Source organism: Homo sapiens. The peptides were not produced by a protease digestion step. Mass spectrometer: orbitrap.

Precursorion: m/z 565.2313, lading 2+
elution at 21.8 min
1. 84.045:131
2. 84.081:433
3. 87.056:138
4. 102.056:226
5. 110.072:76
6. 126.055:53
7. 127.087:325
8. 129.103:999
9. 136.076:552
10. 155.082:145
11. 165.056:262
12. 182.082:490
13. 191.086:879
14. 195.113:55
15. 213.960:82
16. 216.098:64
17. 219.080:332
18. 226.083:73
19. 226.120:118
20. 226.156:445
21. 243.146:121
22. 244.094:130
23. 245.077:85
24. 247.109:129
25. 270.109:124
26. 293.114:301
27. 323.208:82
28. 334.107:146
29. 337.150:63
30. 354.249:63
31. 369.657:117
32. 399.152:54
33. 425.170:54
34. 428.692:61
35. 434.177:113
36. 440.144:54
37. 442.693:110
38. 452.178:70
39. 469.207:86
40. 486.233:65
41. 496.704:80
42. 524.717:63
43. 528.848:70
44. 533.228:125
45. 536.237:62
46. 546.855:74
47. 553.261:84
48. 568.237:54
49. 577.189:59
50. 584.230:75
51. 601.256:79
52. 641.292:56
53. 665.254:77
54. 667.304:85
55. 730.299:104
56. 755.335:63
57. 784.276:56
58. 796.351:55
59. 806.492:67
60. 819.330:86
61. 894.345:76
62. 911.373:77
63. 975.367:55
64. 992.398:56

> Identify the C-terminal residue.
Y (tyrosine).

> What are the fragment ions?
182.082 [y1 +Y] | 425.170 [y3 +NE] | 553.261 [y4 +K] | 667.304 [y5 +N] | 796.351 [y6 +E] | 911.373 [y7 +D] | 219.080 [b2 +M[Oxidation]A] | 334.107 [b3 +D] | 577.189 [b5 +EN] | 819.330 [b7 +KN] | 293.114 [y2-H2O] | 536.237 [y4-NH3] | 894.345 [y7-NH3] | 155.082 [b2-CH4SO] | 270.109 [b3-CH4SO] | 399.152 [b4-CH4SO] | 641.292 [b6-CH4SO] | 755.335 [b7-CH4SO] | 191.086 [a2] | 533.228 [p-CH4SO²⁺] | 486.233 [int. ENKN] | 84.045 [Imm-E-H2O] | 84.081 [Imm-K-NH3] | 87.056 [Imm-N] | 102.056 [Imm-E] | 136.076 [Imm-Y]

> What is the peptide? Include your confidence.
#1 M[Oxidation]ADENKNEY, 99%

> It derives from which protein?
Formin-binding protein 1-like (FNBP1L, Q5T0N5), residues 181 to 189.

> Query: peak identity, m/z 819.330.
m/z 819.330 is identified as b7, representing the first 7 residues (MADENKN), charge 1+.